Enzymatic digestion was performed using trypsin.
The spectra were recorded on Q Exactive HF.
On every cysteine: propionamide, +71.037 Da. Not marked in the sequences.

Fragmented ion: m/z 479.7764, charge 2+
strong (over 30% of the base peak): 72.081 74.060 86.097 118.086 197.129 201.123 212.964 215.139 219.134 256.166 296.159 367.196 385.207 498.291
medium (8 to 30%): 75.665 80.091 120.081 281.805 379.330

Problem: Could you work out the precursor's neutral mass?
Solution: By the relation M = (m/z − 1.00728) × 2, M is 957.538 Da.

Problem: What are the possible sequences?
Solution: EIAAIIETV, secure

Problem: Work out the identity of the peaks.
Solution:
86.10,immonium L/I
74.06,immonium T
118.09,y(1)
219.13,y(2)
72.08,immonium V
385.21,b(4)
201.12,y(2)-H2O
215.14,a(2)
256.17,int IAA
367.20,b(4)-H2O
296.16,b(3)-H2O
498.29,b(5)

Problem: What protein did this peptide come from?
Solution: COMM domain-containing protein 6 (COMMD6, Q2KIY0), residues 77 to 85; it is shared, with other genes numbering 1.

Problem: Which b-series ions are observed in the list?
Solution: b4 and b5.

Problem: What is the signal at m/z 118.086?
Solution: m/z 118.086 corresponds to y(1), i.e. the last residue (V), charge 1+.

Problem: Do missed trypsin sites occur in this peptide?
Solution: No missed cleavages.